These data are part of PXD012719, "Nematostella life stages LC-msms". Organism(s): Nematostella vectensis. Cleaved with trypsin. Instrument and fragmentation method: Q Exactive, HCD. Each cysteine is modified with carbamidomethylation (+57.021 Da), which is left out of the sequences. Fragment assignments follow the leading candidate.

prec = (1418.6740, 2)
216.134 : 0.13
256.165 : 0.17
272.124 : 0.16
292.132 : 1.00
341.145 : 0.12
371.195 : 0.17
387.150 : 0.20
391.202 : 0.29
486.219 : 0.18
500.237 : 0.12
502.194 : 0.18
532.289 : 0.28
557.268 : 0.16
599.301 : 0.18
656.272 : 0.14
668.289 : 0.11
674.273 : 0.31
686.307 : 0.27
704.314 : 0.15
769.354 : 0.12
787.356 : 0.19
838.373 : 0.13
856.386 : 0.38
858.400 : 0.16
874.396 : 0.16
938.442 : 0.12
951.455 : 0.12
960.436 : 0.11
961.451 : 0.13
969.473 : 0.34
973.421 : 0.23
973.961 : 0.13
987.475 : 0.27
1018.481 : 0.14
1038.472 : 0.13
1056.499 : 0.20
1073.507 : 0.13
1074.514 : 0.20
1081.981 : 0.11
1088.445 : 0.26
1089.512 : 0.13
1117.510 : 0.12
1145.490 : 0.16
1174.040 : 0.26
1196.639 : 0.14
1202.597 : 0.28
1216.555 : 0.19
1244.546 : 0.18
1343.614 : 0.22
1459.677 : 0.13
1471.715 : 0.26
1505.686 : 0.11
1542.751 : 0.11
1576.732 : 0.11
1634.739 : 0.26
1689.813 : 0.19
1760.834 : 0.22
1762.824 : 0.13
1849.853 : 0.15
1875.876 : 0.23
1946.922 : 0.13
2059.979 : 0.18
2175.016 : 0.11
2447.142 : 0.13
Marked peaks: 216.134 int. SK, 256.165 int. GVV, 272.124 int. DGV, 292.132 y2, 341.145 int. PGDA, 371.195 int. ADAL, 387.150 int. DDGV, 391.202 y3, 502.194 int. WGEE, 557.268 b5, 686.307 b6, 769.354 b7-H2O, 787.356 b7, 856.386 b8-H2O, 874.396 b8, 938.442 b18^2+, 961.451 y9, 969.473 b9-H2O, 973.961 b19^2+, 987.475 b9, 1056.499 b10-H2O, 1074.514 b10, 1174.040 b23^2+, 1202.597 b11, 1471.715 b14, 1542.751 b15, 1634.739 y16, 1689.813 b16, 1760.834 b17, 1762.824 y17, 1849.853 y18, 1875.876 b18, 1946.922 b19, 2059.979 b20, 2175.016 b21
Suggested sequence: IAWGEETSLSKPGDAFADALDDGVVLC (99%)
Error: +2.2 ppm; Cleavages seen: 18 of 26; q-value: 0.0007; Protein: Uncharacterized protein (NEMVEDRAFT_v1g200105, A7RPE6); Residues: 53-79; Precursor neutral mass: 2835.333 Da; Peptide ends: one end was not made by the enzyme; Order taken from the database: I1-E5, P12-D14, D22-G23, L26-C27